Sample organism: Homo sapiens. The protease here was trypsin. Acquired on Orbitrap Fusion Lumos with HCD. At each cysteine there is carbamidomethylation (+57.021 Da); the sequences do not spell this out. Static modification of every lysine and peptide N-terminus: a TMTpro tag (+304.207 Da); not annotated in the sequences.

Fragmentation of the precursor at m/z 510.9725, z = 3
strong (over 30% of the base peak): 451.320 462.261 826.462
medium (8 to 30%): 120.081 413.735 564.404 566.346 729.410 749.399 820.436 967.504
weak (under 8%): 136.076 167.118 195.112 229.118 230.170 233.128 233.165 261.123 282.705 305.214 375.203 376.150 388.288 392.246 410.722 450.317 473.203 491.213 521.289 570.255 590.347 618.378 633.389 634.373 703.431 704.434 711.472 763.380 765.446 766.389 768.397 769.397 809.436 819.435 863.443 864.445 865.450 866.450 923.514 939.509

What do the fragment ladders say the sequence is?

The precursor has m/z 510.9725 and charge 3+, which gives a neutral mass of 1529.896 Da.

Stepping through the y ions from the C-terminus, beginning from water plus a proton (19.018):
y1 451.320: +432.302 = K(+304.21)
y2 564.404: +113.084 = L/I
y3 711.472: +147.068 = F
Subtracting the last y ion from MH+: 819.43 = a gap that this step does not resolve

The b ions, taken from the N-terminus, build up from a proton (1.007):
b1 392.246: +391.239 = S with the terminal +304.21
b2 521.289: +129.043 = E
b3 634.373: +113.084 = L/I
b4 749.399: +115.026 = D
b5 820.436: +71.037 = A
b6 967.504: +147.068 = F
Remaining mass between the last b ion and MH+ - H2O: 545.39 = a gap that could be K(+304.21) + L/I

The assignment is SELDAFLK, and calculation gives its mass as 1529.895 Da. These steps cannot tell L from I.

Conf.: 99%
Assigned peaks: 451.32 -> y1+, 820.44 -> b5+, 749.40 -> b4+, 564.40 -> y2+, 120.08 -> imm F, 967.50 -> b6+, 521.29 -> b2+, 634.37 -> b3+, 711.47 -> y3+, 305.21 -> tag ion, 939.51 -> a6+, 282.71 -> y2++, 392.25 -> b1+